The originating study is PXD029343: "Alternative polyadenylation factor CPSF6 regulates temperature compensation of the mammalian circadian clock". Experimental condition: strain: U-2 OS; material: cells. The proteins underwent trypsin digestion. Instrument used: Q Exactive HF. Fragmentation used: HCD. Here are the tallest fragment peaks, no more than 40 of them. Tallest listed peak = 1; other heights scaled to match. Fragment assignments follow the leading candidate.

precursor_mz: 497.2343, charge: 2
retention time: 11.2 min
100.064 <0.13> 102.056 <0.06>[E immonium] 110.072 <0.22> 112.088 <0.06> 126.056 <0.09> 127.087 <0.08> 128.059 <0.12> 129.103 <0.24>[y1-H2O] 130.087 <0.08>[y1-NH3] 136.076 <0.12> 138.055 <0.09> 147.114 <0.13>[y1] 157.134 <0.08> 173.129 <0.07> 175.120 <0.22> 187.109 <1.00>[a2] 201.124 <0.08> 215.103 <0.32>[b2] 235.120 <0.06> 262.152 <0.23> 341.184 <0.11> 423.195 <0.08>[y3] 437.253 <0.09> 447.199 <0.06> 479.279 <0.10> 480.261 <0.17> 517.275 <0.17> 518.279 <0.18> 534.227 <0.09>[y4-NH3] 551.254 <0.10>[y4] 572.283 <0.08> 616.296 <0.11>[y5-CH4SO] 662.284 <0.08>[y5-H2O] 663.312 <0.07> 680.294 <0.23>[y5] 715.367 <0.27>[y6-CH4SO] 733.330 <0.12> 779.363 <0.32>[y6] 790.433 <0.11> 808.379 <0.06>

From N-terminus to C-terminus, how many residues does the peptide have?
It contains 8 residues.

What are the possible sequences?
DVVEQM(ox)EK, probability 0.99

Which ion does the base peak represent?
Peak m/z 187.109 -> a2: the first 2 residues (DV), charge 1+, minus CO.

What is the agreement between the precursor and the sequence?
Against the calculated m/z of 497.2315, the error is +5.6 ppm.